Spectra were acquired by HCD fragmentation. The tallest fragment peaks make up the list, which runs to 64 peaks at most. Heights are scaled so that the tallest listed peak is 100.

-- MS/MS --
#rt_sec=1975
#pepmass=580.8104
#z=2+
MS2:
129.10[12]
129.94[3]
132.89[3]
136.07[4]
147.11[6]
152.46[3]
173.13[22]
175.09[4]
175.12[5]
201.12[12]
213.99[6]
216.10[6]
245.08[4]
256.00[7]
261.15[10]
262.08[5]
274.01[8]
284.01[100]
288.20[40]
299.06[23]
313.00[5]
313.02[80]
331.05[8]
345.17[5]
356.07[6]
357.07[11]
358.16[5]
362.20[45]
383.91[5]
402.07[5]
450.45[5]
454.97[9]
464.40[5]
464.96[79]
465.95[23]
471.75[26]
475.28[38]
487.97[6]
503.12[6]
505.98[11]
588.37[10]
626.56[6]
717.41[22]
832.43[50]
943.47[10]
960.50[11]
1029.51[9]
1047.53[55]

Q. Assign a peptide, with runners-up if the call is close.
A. ISQDEILTNK (almost certain)

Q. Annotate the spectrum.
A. 147.11 -> y(1), 261.15 -> y(2), 362.20 -> y(3), 475.28 -> y(4), 588.37 -> y(5), 717.41 -> y(6), 832.43 -> y(7), 960.50 -> y(8), 1047.53 -> y(9), 201.12 -> b(2), 129.10 -> y(1)-H2O, 943.47 -> y(8)-NH3, 471.75 -> y(8)-H2O++, 1029.51 -> y(9)-H2O, 173.13 -> a(2), 358.16 -> internal DEI

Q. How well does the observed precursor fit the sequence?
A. With a calculated m/z of 580.8115, the error comes to -1.9 ppm.

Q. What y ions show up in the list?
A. y1, y2, y3, y4, y5, y6, y7, y8 and y9.